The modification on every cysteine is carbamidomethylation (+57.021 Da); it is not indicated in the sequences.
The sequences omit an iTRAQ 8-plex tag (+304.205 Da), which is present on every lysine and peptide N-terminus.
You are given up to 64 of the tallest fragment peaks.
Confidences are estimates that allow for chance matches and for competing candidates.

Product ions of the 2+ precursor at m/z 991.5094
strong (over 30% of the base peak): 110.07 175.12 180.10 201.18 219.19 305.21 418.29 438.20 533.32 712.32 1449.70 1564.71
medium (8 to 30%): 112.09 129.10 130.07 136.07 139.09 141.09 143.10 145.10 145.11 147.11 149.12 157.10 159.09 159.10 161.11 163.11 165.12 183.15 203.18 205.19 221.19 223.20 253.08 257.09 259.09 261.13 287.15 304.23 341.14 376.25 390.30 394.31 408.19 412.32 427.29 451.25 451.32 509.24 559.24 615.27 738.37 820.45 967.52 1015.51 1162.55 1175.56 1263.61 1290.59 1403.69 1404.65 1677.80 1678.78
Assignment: IDWTFFRPPQDANA
Est. probability: 0.99
Elemental formula: C85[13C]7H132N23[15N]O25 | Calculated mass: 1981.0001 Da | Mass error: +2.1 ppm | From protein: Macrocin O-methyltransferase (PTTT1_LOCUS32913, A0A8J9SAW5) | Protein positions: 336-349 | Stretches of unproven order: F6-R7, P9-A14
What each peak is: 112.09 = imm. R-17 | 159.09 = imm. W | 341.14 = internal PQD | 390.30 = a1 | 418.29 = b1 | 438.20 = internal PPQD | 509.24 = internal PPQDA | 533.32 = b2 | 615.27 = y6 | 712.32 = y7 | 820.45 = b4 | 967.52 = b5 | 1015.51 = y9 | 1162.55 = y10 | 1263.61 = y11 | 1449.70 = y12 | 1564.71 = y13

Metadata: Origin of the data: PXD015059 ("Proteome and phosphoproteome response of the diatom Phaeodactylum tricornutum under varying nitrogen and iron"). Sample source (organism): Phaeodactylum tricornutum. Sample conditions: material: cells. Protease used: trypsin. Acquired on LTQ Orbitrap Velos.